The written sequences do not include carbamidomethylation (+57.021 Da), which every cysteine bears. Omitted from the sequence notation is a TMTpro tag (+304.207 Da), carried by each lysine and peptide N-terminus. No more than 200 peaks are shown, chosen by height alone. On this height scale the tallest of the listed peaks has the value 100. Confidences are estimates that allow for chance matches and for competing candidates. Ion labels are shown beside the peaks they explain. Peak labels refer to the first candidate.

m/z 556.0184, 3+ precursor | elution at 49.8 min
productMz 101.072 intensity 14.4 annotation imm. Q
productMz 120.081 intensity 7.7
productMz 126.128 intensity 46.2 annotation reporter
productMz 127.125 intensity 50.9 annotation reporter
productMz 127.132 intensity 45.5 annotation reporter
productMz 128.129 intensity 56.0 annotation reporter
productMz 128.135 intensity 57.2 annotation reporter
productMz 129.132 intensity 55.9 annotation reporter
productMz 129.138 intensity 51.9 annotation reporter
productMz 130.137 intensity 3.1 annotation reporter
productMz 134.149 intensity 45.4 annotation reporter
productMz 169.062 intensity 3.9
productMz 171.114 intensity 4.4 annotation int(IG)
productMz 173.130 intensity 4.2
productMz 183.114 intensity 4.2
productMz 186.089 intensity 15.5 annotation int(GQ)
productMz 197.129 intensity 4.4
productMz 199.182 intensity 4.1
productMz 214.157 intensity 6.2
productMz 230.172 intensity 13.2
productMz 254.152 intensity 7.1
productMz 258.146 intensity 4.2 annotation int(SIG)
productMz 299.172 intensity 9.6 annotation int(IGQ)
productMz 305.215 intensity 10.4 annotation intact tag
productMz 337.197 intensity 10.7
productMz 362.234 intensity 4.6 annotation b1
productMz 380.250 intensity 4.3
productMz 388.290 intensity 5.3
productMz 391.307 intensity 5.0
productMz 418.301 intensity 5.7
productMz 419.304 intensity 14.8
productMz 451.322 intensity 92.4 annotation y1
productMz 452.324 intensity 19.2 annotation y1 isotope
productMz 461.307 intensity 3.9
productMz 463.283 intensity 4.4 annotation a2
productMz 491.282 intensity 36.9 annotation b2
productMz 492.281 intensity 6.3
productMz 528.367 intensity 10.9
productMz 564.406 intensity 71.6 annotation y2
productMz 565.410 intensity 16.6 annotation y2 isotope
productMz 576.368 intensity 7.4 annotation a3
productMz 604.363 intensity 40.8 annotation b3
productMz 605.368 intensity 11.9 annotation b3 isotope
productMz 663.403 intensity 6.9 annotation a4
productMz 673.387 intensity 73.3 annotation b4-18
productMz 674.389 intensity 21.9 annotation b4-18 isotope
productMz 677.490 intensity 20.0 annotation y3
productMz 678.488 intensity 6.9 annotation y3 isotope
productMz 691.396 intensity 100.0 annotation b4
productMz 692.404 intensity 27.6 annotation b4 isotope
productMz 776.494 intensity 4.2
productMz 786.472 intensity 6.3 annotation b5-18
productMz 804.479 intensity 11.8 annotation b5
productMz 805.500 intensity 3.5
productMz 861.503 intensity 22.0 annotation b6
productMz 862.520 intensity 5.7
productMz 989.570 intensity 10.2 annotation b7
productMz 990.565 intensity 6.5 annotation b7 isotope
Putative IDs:
1. GELSIGQLLK - 0.99
Monoisotopic mass: 1665.0322 Da | Precursor mass error: +0.7 ppm | Matched intensity: 89% | Protein: Acyl-coenzyme A thioesterase 11 (Acot11, Q8VHQ9) | Organism: Mus musculus | Neutral mass: 1665.033 Da

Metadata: The biological source of the sample is Mus musculus. Experimental condition: material: medial prefrontal cortex. Protein cleavage by trypsin. Spectrometer: Orbitrap Fusion Lumos.